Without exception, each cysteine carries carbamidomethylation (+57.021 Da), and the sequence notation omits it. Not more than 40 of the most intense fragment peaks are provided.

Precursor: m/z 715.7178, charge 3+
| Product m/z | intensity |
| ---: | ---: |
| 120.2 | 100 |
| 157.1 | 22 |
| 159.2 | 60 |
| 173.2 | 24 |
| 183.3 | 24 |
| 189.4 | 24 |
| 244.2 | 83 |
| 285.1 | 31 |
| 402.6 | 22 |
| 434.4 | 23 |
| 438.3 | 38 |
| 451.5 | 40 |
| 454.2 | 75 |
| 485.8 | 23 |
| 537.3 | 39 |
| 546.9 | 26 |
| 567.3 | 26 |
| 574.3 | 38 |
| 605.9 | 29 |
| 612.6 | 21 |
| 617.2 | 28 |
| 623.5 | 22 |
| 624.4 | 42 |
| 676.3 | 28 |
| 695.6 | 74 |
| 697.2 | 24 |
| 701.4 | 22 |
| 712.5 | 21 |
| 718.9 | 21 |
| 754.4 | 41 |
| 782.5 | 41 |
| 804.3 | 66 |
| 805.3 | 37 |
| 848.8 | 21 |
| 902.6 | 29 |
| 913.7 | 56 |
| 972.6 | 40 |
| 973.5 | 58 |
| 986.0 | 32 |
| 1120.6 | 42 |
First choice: FHAVYWPAFLMSAGLPLPK
Conf.: 99%
Modified residues: none
Elemental formula: C107H153N23O22S
Theoretical neutral mass: 2144.1281 Da
Precursor mass error: +1.6 ppm
Share of listed intensity explained: 54%
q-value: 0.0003
Protein's organism: Methylorubrum extorquens
Residues the ladder does not order: F1-H2, A3-W6, F9-L10, P16-L17, P18-K19
Explained peaks: 120.2 imm. F, 159.2 imm. W, 244.2 y2, 285.1 b2, 402.6 b6(2+), 451.5 b7(2+), 454.2 y4, 567.3 y5, 617.2 b10(2+), 624.4 y6, 695.6 y7, 782.5 y8, 804.3 b6, 805.3 b6+i, 913.7 y9, 972.6 b8

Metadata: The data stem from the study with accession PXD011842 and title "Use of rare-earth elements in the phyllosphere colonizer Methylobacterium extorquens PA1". Sampled organism(s): Methylorubrum extorquens PA1. Experimental condition: strain: PA1; material: bacterial cells. Cleaved with trypsin. Run on Orbitrap Fusion, fragmented with HCD. Fragment masses are of low resolution, good to about 0.5 m/z.